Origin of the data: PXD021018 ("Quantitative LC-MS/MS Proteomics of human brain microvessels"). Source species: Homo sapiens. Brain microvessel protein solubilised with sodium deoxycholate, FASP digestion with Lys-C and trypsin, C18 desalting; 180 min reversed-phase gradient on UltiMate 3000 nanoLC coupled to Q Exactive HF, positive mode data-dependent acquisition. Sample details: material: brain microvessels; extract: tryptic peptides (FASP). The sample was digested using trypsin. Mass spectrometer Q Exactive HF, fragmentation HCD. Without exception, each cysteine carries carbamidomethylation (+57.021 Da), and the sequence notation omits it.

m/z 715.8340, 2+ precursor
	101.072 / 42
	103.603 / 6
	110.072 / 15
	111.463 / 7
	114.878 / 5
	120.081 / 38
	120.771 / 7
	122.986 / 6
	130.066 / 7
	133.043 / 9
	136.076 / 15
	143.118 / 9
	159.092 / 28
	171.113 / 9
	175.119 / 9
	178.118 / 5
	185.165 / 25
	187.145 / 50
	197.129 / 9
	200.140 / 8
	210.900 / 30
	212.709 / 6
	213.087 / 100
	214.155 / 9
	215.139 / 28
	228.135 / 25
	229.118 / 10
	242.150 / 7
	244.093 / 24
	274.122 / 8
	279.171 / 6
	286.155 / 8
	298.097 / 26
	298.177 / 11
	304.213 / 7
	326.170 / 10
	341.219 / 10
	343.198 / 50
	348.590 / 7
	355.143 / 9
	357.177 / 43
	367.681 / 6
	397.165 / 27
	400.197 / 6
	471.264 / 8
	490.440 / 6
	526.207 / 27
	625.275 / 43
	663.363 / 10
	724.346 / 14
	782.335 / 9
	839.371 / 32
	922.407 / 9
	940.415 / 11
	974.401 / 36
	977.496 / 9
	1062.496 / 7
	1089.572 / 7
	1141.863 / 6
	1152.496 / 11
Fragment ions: y(2) (279.17) | b(2) (298.10) | b(3) (397.17) | b(4) (526.21) | b(5) (625.28) | b(6) (724.35) | b(7) (839.37) | b(8) (940.42) | b(10) (1152.50) | b(8)-H2O (922.41) | a(1) (133.04) | internal PDI (326.17) | immonium H (110.07) | immonium F (120.08)
Call: CHVEVVDTPDIF [99%]
Chemical formula: C63H95N15O21S
Theoretical neutral mass: 1429.6548 Da
Precursor error: -0.9 ppm
Bond coverage: 8 of 11
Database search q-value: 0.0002
Precursor neutral mass: 1429.653 Da
Order taken from the database: C1-H2, P9-D10, I11-F12